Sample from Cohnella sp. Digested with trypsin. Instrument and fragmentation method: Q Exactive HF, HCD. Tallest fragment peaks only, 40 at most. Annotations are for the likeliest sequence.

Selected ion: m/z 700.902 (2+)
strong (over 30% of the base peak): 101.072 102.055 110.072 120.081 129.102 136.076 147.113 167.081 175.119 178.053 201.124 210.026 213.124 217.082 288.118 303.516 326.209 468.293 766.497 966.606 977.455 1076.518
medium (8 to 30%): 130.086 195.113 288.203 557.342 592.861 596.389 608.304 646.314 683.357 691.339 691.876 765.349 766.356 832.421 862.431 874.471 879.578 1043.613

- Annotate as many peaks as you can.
  175.119 y1 +R
468.293 y4 +PPV
596.389 y5 +K
766.497 y7 +GL
879.578 y8 +L
966.606 y9 +S
557.342 y10++ +F
592.861 y11++ +A
217.082 b2 +TD
288.118 b3 +A
120.081 imm F

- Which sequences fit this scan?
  {"TDAFSLGLKPPVR": "99%"}

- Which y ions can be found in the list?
  y1, y4, y5, y7, y8, y9, y10 and y11.

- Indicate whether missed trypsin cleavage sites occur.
  The peptide contains none.

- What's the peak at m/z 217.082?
  m/z 217.082 is assigned as b2, that is, the first 2 residues (TD), charge 1+.

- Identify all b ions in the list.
  b2 and b3.